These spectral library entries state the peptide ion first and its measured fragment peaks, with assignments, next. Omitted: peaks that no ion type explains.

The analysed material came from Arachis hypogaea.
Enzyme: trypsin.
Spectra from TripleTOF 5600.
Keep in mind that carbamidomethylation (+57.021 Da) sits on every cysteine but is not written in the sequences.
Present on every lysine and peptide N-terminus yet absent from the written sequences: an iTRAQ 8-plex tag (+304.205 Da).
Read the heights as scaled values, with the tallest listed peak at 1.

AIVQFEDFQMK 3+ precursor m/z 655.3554
	(104.054,0.05) [M immonium]
	(305.211,0.13) [intact tag]
	(348.250,0.05) [a1]
	(376.247,1.00) [b1]
	(392.145,0.07) [int FED]
	(451.318,0.44) [y1]
	(461.337,0.14) [a2]
	(489.331,0.73) [b2]
	(520.200,0.04) [int QFED]
	(560.400,0.06) [a3]
	(582.356,0.31) [y2]
	(588.403,0.36) [b3]
	(692.410,0.04) [y3-H2O]
	(693.382,0.10) [y3-NH3]
	(710.426,0.03) [y3]
	(716.465,0.03) [b4]
	(857.474,0.04) [y4]
	(863.514,0.05) [b5]
	(972.518,0.06) [y5]
	(992.575,0.05) [b6]
	(1090.569,0.04) [b7-NH3]
	(1107.595,0.17) [b7]
Reliability: high